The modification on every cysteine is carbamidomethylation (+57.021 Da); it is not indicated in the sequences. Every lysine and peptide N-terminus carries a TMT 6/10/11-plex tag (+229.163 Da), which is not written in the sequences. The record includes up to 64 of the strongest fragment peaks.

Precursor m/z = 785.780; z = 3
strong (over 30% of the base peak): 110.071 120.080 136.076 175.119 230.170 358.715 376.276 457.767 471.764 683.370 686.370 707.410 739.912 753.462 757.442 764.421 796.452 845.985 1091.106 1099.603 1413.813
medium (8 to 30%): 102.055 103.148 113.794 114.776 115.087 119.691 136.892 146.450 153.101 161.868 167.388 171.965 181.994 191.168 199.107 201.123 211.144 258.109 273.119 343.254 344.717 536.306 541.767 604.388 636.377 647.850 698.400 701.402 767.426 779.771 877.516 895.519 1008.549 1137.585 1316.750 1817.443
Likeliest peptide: GVSSRPEPPSAAILVVYLDR
Chance of being right: 0.99
Modified residues: only the fixed ones | Theoretical neutral mass: 2354.3161 Da | Intensity explained: 48% | Backbone bonds with an ion: 10 of 19 | Protein: Extended synaptotagmin 1 (ESYT1, A0ABI7ZPZ3) | Position in protein: 467-486
Ions assigned: 102.055 -> immonium E; 136.076 -> immonium Y; 175.119 -> y1; 230.170 -> tag ion; 273.119 -> y2-NH3; 358.715 -> b5++; 471.764 -> b7++; 647.850 -> b11++; 683.370 -> b12++; 698.400 -> y13-H2O++; 707.410 -> y13++; 739.912 -> b13++; 764.421 -> y6; 779.771 -> precursor-H2O+++; 796.452 -> b14++; 845.985 -> b15++; 877.516 -> y7; 895.519 -> b16++; 1091.106 -> b19++; 1316.750 -> y12; 1413.813 -> y13

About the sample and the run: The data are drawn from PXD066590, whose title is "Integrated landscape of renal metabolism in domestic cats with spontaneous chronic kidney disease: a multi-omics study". Species sampled: Felis catus. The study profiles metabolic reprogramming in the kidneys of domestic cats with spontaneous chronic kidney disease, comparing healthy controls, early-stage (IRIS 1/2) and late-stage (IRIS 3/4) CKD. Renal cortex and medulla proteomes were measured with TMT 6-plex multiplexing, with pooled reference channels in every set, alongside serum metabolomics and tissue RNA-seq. Protease: trypsin. Spectrometer: Orbitrap Fusion Lumos.